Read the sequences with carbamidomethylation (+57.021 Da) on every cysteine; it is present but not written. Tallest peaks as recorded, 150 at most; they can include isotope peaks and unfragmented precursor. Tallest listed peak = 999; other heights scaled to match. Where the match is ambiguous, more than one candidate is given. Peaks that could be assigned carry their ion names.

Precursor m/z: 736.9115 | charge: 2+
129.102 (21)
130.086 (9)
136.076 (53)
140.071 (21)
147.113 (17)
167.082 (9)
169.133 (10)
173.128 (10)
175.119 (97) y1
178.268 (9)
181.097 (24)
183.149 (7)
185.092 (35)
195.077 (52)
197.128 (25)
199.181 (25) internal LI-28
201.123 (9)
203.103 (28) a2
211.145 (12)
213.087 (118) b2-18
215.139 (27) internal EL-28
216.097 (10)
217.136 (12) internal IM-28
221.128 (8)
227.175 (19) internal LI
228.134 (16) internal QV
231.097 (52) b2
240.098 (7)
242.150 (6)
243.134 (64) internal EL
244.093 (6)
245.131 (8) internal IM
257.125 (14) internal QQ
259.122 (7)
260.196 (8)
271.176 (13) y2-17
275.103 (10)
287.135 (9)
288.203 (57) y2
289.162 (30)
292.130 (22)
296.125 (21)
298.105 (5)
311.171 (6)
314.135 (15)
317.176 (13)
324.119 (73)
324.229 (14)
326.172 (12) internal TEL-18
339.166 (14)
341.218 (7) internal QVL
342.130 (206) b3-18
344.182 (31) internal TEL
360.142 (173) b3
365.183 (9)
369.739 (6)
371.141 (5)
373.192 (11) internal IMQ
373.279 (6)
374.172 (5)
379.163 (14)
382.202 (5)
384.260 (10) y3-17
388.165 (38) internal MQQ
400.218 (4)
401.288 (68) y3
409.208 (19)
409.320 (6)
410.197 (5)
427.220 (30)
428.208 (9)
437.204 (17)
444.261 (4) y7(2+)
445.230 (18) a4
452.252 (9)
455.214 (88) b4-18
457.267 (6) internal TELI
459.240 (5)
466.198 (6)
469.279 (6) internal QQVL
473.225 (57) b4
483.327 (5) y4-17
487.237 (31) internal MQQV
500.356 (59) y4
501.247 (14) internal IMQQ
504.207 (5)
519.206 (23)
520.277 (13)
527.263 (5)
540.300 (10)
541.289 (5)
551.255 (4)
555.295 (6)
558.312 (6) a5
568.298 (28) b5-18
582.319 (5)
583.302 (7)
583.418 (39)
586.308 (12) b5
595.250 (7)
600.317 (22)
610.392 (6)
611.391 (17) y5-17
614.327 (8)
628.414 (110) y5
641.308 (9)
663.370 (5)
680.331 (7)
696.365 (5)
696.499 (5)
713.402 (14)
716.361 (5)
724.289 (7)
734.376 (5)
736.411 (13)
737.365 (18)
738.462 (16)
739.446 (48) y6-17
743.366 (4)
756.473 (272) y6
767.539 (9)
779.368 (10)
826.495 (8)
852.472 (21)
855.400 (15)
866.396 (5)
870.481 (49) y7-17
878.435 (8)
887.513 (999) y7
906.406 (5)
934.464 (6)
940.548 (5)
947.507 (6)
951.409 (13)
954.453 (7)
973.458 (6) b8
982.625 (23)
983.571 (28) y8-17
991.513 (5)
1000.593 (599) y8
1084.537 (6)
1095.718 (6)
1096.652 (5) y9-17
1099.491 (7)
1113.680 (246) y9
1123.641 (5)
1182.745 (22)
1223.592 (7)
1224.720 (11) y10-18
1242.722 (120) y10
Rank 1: ETELIMQQVLLR [0.99]
Formula: C64H113N17O20S; Calculated mass: 1471.8069 Da; Precursor mass error: +1.1 ppm; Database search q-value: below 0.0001; Protein: Uncharacterized protein (g.34836, A0A1B6EXP5); Neutral mass: 1471.808 Da
Likely co-fragmented peptide: YQSISQALPLIIK (2+, m/z 737.44): y1 147.113, y2 260.196, b2 292.130, y3 373.279, b3 379.163, y5 583.418, y6 696.499, y7 767.539, y9 982.625, y10 1095.718, y11 1182.745

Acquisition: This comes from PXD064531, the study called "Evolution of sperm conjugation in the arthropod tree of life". Recorded for this sample: organism: Cuerna striata; material: spermatostyles (pooled from several males); extract: SDS-PAGE gel slice, in-gel tryptic digest; fraction: gel slice 4. Protein digestion was performed with trypsin. Mass spectrometer: Orbitrap Fusion Lumos.